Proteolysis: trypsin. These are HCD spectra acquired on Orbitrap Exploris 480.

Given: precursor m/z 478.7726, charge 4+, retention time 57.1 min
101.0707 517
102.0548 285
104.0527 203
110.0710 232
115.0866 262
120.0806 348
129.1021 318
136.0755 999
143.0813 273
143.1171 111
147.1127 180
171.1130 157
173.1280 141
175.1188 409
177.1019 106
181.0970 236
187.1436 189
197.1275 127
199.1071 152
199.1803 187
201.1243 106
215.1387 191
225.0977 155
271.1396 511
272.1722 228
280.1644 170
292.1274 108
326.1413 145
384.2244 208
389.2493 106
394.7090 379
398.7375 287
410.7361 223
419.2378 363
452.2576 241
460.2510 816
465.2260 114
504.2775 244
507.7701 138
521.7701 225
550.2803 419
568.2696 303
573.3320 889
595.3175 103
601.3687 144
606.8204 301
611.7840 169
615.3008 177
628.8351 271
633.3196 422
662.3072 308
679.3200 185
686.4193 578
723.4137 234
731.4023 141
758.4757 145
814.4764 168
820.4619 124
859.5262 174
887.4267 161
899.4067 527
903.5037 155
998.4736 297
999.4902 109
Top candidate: KPGMTREELIGVNAGIVK (good)
Modifications: none
Elemental formula: C83H146N24O25S
Precursor error: +0.1 ppm
Intensity explained: 11%
Bonds covered: 6 of 17
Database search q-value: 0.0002
Observed mass: 1911.061 Da
Residues the ladder does not order: P2-E8, I10-G11, N13-V17
Ion assignments: 102.05 imm E | 104.05 imm M | 129.10 y1-H2O | 147.11 y1 | 465.23 b8++ | 521.77 b9++ | 595.32 y17+++ | 601.37 y6 | 606.82 b11++
Probably co-isolated: LTSHVGYEMFPR/3 at m/z 479.57, with 175.12 y1 | 215.14 b2 | 272.17 y2 | 419.24 y3 | 550.28 y4 | 679.32 y5 | 887.43 b8 | 899.41 y7 | 998.47 y8